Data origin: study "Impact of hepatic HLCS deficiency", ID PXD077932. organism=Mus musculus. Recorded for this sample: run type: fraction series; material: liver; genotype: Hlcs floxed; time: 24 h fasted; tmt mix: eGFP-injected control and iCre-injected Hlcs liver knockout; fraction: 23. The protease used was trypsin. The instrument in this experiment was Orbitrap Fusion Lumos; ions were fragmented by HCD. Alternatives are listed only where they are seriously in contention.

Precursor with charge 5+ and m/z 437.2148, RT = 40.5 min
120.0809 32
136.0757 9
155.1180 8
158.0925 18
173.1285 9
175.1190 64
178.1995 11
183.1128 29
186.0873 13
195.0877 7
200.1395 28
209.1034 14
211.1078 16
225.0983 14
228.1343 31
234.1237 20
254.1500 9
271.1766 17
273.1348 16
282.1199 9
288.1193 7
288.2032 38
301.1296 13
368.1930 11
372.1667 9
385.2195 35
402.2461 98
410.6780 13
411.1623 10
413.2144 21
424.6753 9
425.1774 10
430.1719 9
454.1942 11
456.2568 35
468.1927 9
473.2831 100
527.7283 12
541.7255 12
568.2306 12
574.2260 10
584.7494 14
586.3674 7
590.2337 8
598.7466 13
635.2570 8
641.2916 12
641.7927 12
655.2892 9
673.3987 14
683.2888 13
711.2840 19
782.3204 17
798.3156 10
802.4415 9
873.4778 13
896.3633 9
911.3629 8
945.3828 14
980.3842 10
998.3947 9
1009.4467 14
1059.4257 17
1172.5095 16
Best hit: LNFSHGSHEYHAESIANIR (0.99)
Modified residues: none
Monoisotopic mass: 2181.0352 Da
Intensity explained: 65%
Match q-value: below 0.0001
Protein match: Pyruvate kinase PKLR (Pklr, P53657)
Location: 117-135
Species: Mus musculus
Observed mass: 2181.038 Da
Residues the ladder does not order: L1-N2, F3-E9
Interpreted peaks: 120.0809 is immonium F, 136.0757 is immonium Y, 158.0925 is y1-NH3, 175.1190 is y1, 186.0873 is internal AN, 195.0877 is internal HG, 200.1395 is a2, 209.1034 is internal HA, 211.1078 is b2-NH3, 225.0983 is internal SH, 228.1343 is b2, 271.1766 is y2-NH3, 273.1348 is internal YH-CO, 282.1199 is internal SHG, 288.1193 is internal AES, 288.2032 is y2, 301.1296 is internal YH, 372.1667 is internal FSH, 385.2195 is y3-NH3, 402.2461 is y3, 411.1623 is internal GSHE, 425.1774 is internal HAES, 430.1719 is internal HEY, 456.2568 is y4-NH3, 473.2831 is y4, 586.3674 is y5, 655.2892 is b11++, 673.3987 is y6, 802.4415 is y7, 873.4778 is y8, 1009.4467 is b9, 1172.5095 is b10